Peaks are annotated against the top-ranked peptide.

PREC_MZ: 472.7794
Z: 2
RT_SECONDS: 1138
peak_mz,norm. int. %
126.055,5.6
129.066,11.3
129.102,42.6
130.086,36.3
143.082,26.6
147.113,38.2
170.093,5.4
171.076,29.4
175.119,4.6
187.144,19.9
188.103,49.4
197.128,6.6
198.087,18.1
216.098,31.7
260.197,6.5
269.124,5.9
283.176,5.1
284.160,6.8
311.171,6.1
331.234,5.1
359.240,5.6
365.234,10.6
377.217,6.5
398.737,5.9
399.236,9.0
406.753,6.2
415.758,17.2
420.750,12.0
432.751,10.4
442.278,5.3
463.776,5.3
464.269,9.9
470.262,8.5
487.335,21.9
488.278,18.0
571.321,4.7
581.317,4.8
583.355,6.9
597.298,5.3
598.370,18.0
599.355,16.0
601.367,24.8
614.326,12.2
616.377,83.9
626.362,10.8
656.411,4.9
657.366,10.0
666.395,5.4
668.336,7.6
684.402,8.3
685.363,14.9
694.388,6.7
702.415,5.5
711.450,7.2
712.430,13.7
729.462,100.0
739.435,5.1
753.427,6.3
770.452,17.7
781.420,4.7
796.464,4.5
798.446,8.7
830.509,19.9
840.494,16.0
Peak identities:
y1 +K: 147.11
y2 +L: 260.20
y3 +A: 331.23
y4 +R: 487.34
y5 +E: 616.38
y6 +I: 729.46
y6 2+: 365.23
y7 +T: 830.51
y7 2+: 415.76
b2 +NT: 216.10
b5 +IER: 614.33
b6 +A: 685.36
b7 +L: 798.45
y1-H2O: 129.10
y1-NH3: 130.09
y5-H2O: 598.37
y5-NH3: 599.36
y6-H2O: 711.45
y6-NH3: 712.43
y7-H2O 2+: 406.75
b2-H2O: 198.09
b3-H2O: 311.17
b5-NH3: 597.30
b6-NH3: 668.34
b7-NH3: 781.42
a2: 188.10
a6: 657.37
a7: 770.45
parent-H2O 2+: 463.78
parent-NH3 2+: 464.27
int(IER): 399.24
Candidates:
1. NTIERALK, probability 99%
Molecular formula: C40H73N13O13
Share of listed intensity explained: 68%
Cleavages seen: 7 of 7
Neutral mass: 943.544 Da
Residues the ladder does not order: none

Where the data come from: Sample details: run type: standard. Fragmented by HCD. No biological sample was used; the peptides were synthesised.